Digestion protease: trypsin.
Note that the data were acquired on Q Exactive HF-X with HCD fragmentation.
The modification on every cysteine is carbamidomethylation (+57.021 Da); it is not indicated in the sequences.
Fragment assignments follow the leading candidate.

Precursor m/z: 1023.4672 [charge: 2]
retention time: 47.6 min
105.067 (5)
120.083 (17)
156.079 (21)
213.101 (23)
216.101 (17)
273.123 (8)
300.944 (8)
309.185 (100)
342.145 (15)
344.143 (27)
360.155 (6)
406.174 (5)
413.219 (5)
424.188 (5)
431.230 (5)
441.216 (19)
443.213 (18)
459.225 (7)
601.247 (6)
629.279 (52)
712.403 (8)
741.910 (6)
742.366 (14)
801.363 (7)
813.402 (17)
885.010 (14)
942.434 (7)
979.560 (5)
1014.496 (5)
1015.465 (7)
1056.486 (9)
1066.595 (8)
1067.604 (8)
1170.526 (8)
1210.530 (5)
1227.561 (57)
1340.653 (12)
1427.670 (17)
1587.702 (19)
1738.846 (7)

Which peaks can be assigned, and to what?
y1 +H 156.08
y2 +G 213.10
y3 +M 344.14
y4 +V 443.21
y6 +GE 629.28
y7 +I 742.37
y8 +A 813.40
y9 +E 942.43
y10 +N 1056.49
y11 +N 1170.53
y12 +G 1227.56
y13 +I 1340.65
y14 +S 1427.67
y15 +C 1587.70
b2 +SQ 216.10
b3 +G 273.12
b4 +S 360.16
b5 +V 459.23
y12-NH3 1210.53
b4-H2O 342.15
b5-H2O 441.22
b6-H2O 601.25
b8-H2O 801.36
a5 431.23

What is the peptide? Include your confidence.
* SQGSVCSIGNNEAIGEVMGH	0.99

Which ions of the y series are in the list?
y1, y2, y3, y4, y6, y7, y8, y9, y10, y11, y12, y13, y14 and y15.

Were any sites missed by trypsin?
No missed cleavages.

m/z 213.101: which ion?
m/z 213.101 is labelled y2, which refers to the last 2 residues (GH), charge 1+.

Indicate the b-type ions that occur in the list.
b2, b3, b4 and b5.